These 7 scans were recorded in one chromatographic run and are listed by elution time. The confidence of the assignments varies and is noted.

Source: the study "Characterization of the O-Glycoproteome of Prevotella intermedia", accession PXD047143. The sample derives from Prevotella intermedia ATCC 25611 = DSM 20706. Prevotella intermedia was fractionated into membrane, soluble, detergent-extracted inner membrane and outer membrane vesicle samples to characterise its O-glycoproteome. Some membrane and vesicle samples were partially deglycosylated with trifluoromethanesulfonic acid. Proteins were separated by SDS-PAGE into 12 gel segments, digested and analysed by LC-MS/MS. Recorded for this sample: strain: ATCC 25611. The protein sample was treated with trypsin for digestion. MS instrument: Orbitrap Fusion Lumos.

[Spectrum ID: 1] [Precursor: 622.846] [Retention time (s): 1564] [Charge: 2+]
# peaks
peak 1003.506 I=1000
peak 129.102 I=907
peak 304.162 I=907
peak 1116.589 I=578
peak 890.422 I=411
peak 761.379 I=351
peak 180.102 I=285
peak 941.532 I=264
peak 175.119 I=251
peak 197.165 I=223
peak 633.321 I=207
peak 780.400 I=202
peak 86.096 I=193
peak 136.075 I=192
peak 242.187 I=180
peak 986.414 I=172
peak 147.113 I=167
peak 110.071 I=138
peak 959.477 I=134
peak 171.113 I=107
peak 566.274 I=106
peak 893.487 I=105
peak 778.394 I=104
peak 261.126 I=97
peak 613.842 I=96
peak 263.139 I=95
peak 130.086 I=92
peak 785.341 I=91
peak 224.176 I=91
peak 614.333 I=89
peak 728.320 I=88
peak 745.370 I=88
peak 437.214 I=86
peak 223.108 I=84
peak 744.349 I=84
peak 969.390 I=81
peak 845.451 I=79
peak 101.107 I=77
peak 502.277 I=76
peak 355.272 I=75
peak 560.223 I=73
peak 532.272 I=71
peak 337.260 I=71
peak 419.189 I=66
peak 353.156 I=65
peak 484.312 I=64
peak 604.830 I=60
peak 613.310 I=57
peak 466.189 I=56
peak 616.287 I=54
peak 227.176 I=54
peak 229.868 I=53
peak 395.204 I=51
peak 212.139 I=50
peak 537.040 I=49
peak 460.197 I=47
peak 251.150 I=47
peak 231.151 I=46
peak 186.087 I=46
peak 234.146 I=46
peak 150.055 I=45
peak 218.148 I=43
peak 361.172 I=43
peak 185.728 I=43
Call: KLLEQTLDER
Reliability: high
Modified residues: none
Backbone bonds with an ion: 9 of 9
Termini: one end was not made by the enzyme
Peak identities: immonium L/I = 86.096, a1 = 101.107, y1 = 175.119, b2-H2O = 224.176, internal LL = 227.176, b2 = 242.187, y2 = 304.162, b3-H2O = 337.260, b3 = 355.272, y3 = 419.189, b4 = 484.312, y4 = 532.272, parent-H2O++ = 613.842, parent-NH3++ = 614.333, y5 = 633.321, y6-NH3 = 744.349, y6 = 761.379, y7 = 890.422, b8 = 941.532, y8 = 1003.506, y9 = 1116.589

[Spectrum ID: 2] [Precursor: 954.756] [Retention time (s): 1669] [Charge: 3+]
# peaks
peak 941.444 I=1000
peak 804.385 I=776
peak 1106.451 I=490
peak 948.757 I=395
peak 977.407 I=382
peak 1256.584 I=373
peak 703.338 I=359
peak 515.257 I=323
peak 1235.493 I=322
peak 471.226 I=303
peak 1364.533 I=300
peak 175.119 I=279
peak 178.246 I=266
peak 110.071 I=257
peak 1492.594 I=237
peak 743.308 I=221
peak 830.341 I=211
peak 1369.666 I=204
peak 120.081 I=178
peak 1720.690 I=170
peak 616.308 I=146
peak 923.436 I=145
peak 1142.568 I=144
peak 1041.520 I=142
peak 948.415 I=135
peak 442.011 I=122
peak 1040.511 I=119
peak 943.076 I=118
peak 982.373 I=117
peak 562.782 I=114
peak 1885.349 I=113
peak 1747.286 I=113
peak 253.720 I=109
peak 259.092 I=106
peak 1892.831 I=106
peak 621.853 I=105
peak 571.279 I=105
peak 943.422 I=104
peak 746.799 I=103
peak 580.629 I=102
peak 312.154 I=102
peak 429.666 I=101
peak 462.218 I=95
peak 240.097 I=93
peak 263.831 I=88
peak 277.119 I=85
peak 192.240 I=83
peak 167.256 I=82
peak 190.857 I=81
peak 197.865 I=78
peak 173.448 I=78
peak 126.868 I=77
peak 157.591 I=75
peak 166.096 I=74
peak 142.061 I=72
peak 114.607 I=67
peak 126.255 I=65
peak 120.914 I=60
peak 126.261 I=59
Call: RDNQNDSFEEEQLDTVHTSTPQDR selected as M+1
Reliability: high
Modified residues: none
Backbone bonds with an ion: 16 of 23
Peak identities: immonium H = 110.071, immonium F = 120.081, y1 = 175.119, internal EE = 259.092, internal FE = 277.119, y8-H2O++ = 462.218, y8++ = 471.226, y4 = 515.257, y10++ = 571.279, y5 = 616.308, y6 = 703.338, b6 = 743.308, b12++ = 746.799, y7 = 804.385, b7 = 830.341, y8-H2O = 923.436, y8 = 941.444, parent-H2O+++ = 948.415, parent-NH3+++ = 948.757, b8 = 977.407, y9 = 1040.511, y9 isotope = 1041.520, b9 = 1106.451, b10 = 1235.493, y11 = 1256.584, b11 = 1364.533, y12 = 1369.666, b12 = 1492.594, b14 = 1720.690

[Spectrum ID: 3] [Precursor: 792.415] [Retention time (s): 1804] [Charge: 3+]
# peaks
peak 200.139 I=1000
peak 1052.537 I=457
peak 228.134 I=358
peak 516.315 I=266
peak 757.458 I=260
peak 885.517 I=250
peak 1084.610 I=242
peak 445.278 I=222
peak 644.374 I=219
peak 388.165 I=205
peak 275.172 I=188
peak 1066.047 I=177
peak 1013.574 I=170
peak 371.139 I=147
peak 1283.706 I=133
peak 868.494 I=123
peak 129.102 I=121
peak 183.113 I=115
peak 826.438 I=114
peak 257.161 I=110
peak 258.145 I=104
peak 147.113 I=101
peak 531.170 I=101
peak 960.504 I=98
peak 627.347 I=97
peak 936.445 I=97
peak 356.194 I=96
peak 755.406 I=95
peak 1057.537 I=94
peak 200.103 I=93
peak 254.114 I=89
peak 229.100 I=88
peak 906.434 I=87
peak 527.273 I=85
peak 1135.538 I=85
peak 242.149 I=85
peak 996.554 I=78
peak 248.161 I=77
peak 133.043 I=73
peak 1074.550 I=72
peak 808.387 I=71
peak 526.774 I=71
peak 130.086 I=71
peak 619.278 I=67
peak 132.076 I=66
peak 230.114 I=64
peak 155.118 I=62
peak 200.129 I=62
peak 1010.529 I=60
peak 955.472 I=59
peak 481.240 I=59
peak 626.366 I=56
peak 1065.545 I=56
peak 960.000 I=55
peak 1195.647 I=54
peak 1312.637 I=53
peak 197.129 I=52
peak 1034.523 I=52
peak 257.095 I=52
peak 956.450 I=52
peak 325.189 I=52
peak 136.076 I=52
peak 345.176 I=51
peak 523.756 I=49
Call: NIQTN(+0.98)KYTQAQAQQIQAGIQK
Reliability: medium
Runners-up: NIQTNKYTQ(+0.98)AQAQQIQAGIQK - very low
These differ only in where the modification sits.
Peak identities under the best match: y1-H2O = 129.102, y1-NH3 = 130.086, immonium Y = 136.076, y1 = 147.113, internal QA = 200.103, a2 = 200.139, b2 = 228.134, internal QT = 230.114, internal IQ = 242.149, y2-H2O = 257.161, y2-NH3 = 258.145, y2 = 275.172, internal TN(+0.98)K = 345.176, b3 = 356.194, y4 = 445.278, y5 = 516.315, y6-NH3 = 627.347, y6 = 644.374, y7 = 757.458, y8-NH3 = 868.494, y8 = 885.517, y17++ = 960.000, y17++ isotope = 960.504, y9-NH3 = 996.554, y18++ = 1010.529, y9 = 1013.574, y19-H2O++ = 1065.545, y19-NH3++ = 1066.047, y19++ = 1074.550, y10 = 1084.610, y11-NH3 = 1195.647, y12 = 1283.706

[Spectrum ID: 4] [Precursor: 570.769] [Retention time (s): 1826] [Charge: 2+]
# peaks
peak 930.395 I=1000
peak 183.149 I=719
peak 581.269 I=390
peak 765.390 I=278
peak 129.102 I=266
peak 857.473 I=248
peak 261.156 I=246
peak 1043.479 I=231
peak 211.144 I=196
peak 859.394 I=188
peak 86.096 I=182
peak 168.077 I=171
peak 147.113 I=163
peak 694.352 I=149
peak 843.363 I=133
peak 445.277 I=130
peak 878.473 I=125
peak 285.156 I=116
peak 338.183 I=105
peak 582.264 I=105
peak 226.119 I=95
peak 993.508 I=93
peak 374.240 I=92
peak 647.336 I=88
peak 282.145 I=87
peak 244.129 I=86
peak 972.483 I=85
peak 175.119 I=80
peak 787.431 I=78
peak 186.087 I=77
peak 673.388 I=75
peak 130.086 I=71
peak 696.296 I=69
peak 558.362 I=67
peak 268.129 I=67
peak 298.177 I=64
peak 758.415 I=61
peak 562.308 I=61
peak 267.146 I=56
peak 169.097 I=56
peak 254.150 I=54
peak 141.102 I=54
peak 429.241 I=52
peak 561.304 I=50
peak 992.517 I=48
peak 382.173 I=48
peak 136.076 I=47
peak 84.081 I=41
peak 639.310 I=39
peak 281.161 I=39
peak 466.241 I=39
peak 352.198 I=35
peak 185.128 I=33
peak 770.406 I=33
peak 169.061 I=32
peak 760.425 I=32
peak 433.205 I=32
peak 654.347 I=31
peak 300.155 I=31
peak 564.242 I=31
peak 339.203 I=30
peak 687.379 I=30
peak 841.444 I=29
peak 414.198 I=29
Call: PISFDNEYR
Reliability: high
Modified residues: none
Backbone bonds with an ion: 7 of 8
Peak identities: immonium L/I = 86.096, immonium Y = 136.076, y1 = 175.119, a2 = 183.149, b2 = 211.144, b3 = 298.177, y2 = 338.183, y4-NH3 = 564.242, y4 = 581.269, y5 = 696.296, y6 = 843.363, y7 = 930.395, y8 = 1043.479

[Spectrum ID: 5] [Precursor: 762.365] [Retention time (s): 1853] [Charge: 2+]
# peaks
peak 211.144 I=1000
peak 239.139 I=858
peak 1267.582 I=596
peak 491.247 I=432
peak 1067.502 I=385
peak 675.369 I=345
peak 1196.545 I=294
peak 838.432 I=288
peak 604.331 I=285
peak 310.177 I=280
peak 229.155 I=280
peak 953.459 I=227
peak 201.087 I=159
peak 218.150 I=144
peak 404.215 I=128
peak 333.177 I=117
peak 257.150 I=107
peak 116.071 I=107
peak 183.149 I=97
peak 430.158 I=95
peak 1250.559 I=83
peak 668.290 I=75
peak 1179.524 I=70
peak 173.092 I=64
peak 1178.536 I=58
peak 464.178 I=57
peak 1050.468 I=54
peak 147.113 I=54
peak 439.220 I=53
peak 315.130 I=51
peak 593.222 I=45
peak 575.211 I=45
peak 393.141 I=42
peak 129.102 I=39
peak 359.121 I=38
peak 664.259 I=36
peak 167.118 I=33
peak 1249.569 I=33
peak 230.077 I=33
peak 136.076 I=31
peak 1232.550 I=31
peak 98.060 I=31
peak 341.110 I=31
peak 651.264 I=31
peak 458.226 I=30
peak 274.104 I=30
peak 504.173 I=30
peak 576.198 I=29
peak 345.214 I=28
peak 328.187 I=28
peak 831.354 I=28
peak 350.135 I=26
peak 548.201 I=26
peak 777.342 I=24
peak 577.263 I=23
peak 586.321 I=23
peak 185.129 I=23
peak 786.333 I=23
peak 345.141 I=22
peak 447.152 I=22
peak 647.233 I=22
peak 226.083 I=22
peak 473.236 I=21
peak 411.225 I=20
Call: (+42.01)-TLAENDYALSADAK
Reliability: low
Peak identities: a1 = 116.071, y1-H2O = 129.102, immonium Y = 136.076, y1 = 147.113, internal AE-CO = 173.092, internal LA = 185.129, internal AE = 201.087, y2 = 218.150, a2 = 229.155, internal ND = 230.077, b2-H2O = 239.139, b2 = 257.150, internal SAD = 274.104, b3-H2O = 310.177, internal AEN = 315.130, b3 = 328.187, y3 = 333.177, internal END-H2O = 341.110, internal SADA = 345.141, internal DYA = 350.135, internal END = 359.121, internal NDY = 393.141, y4 = 404.215, internal AEND = 430.158, b4-H2O = 439.220, internal NDYA = 464.178, y5-H2O = 473.236, y5 = 491.247, y6-H2O = 586.321, y6 = 604.331, b6-H2O = 668.290, y7 = 675.369, b7-H2O = 831.354, y8 = 838.432, y9 = 953.459, y10-NH3 = 1050.468, y10 = 1067.502, y11-H2O = 1178.536, y11-NH3 = 1179.524, y11 = 1196.545, y12-H2O = 1249.569, y12-NH3 = 1250.559, y12 = 1267.582

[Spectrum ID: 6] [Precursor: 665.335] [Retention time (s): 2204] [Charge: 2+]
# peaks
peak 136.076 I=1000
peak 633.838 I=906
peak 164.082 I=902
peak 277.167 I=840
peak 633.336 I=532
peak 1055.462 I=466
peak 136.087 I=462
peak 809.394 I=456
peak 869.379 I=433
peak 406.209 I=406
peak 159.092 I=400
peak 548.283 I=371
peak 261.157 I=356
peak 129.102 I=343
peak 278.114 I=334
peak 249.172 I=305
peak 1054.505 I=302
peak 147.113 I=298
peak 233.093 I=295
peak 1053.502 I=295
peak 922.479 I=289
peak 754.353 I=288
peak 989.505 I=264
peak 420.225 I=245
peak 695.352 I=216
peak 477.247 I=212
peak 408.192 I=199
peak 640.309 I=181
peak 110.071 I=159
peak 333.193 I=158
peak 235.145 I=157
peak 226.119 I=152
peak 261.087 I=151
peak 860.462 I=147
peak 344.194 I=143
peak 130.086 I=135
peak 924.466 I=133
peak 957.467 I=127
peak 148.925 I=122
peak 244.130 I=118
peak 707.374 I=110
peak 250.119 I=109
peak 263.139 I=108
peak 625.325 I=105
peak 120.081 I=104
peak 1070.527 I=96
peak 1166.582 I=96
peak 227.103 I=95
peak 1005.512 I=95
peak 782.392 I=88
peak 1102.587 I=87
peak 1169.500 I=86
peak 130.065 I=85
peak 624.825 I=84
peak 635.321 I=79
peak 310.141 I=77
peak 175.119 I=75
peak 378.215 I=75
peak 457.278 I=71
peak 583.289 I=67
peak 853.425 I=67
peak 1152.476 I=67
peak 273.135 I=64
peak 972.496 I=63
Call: (+26.02)-HLEAAFNLM(+15.99)NK
Reliability: fairly high
Modified residues: an acetaldehyde adduct on the N-terminus and oxidation on M9
Backbone bonds with an ion: 10 of 10
Peak identities: immonium H = 110.071, immonium F = 120.081, y1-H2O = 129.102, y1-NH3 = 130.086, a1 = 136.087, y1 = 147.113, b1 = 164.082, y2-NH3 = 244.130, a2 = 249.172, y2 = 261.157, b2 = 277.167, y3-CH4SO = 344.194, a3 = 378.215, b3 = 406.209, y3 = 408.192, y4-CH4SO = 457.278, b4 = 477.247, b5 = 548.283, parent-CH4SO++ = 633.336, y5 = 635.321, b6 = 695.352, y6 = 782.392, b7 = 809.394, y7 = 853.425, y8-CH4SO = 860.462, b8 = 922.479, y8 = 924.466, y9-CH4SO = 989.505, b9-CH4SO = 1005.512, y9 = 1053.502, y9 isotope = 1054.505, y10-CH4SO = 1102.587, y10 = 1166.582

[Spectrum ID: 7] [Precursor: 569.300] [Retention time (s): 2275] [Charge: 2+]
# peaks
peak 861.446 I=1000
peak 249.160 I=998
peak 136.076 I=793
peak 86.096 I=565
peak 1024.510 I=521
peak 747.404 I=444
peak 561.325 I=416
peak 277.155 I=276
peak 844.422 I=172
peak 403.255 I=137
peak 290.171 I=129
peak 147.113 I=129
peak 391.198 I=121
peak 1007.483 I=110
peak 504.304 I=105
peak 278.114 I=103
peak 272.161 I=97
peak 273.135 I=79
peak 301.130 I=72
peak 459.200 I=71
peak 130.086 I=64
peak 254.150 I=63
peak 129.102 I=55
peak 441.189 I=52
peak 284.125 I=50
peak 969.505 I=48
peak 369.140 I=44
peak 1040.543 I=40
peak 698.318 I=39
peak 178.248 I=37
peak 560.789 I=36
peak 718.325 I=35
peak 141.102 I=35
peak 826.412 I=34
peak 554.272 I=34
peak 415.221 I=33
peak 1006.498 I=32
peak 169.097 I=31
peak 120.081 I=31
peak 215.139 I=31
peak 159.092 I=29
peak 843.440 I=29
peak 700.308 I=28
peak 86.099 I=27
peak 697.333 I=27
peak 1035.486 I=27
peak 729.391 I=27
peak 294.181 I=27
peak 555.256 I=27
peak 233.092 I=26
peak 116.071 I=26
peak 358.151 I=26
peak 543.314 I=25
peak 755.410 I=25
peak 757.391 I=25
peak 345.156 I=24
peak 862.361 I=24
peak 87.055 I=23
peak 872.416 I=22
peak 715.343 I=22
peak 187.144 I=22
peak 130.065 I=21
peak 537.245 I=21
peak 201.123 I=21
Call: IYNWGTLE(+14.02)K
Reliability: fairly high
Modified residues: methylation on E8
Backbone bonds with an ion: 8 of 8
Peak identities: immonium L/I = 86.096, immonium N = 87.055, y1-H2O = 129.102, y1-NH3 = 130.086, immonium Y = 136.076, y1 = 147.113, immonium W = 159.092, internal TL-CO = 187.144, internal TL = 215.139, a2 = 249.160, y2-H2O = 272.161, internal NW-CO = 273.135, b2 = 277.155, internal YN = 278.114, y2 = 290.171, internal NW = 301.130, internal WGT = 345.156, internal NWG = 358.151, b3 = 391.198, y3 = 403.255, internal GTLE(+14.02) = 415.221, internal NWGT = 459.200, y4 = 504.304, y5-H2O = 543.314, parent-NH3++ = 560.789, y5 = 561.325, b6-NH3 = 718.325, y6-H2O = 729.391, y6 = 747.404, y7-H2O = 843.440, y7-NH3 = 844.422, y7 = 861.446, y8-H2O = 1006.498, y8-NH3 = 1007.483, y8 = 1024.510